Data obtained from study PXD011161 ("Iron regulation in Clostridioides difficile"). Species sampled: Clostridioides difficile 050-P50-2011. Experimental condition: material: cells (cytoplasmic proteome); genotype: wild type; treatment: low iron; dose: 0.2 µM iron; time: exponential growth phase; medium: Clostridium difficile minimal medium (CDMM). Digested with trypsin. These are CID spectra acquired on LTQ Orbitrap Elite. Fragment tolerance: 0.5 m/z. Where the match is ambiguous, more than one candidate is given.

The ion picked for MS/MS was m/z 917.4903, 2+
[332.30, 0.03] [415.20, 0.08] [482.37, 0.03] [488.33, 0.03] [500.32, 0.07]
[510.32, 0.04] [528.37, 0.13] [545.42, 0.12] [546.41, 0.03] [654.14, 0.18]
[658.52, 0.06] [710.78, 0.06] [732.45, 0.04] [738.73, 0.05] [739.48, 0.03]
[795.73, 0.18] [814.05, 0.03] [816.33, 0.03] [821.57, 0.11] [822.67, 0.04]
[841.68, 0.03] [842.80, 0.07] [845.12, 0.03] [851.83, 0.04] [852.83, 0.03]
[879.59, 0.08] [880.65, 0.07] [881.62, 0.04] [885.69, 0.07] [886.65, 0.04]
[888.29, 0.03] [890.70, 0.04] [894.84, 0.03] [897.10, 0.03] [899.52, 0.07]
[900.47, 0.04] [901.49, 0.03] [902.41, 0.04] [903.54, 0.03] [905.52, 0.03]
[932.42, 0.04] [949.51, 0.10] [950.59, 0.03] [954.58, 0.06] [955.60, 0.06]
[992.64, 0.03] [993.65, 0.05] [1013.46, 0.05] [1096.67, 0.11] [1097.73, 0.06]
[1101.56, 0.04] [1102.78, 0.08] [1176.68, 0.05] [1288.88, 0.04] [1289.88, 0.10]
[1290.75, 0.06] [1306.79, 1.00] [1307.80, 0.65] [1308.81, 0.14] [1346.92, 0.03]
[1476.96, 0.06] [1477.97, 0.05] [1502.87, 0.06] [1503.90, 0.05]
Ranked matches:
1) DEIGLPLFQYLGGVNAK: very strong
Modifications: none | Elemental formula: C85H132N20O25 | Calculated mass: 1832.9672 Da | Share of listed intensity explained: 68% | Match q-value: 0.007 | Neutral mass: 1832.966 Da | Termini: one end was not made by the enzyme | Order not shown by the fragments: D1-E2, P6-L7, G13-V14, N15-K17
Ions assigned: 332.30 = y3+, 415.20 = b4+, 488.33 = y5+, 500.32 = a5+, 510.32 = b5-H2O+, 528.37 = b5+, 545.42 = y6+, 546.41 = y6+ isotope, 654.14 = y12++, 658.52 = y7+, 795.73 = y15++, 821.57 = y8+, 822.67 = y8+ isotope, 885.69 = b8+, 886.65 = b8+ isotope, 949.51 = y9+, 950.59 = y9+ isotope, 1096.67 = y10+, 1097.73 = y10+ isotope, 1176.68 = b10+, 1289.88 = b11+ or y12-NH3+, 1306.79 = y12+, 1307.80 = y12+ isotope, 1346.92 = b12+, 1476.96 = y14+, 1477.97 = y14+ isotope, 1502.87 = b14+, 1503.90 = b14+ isotope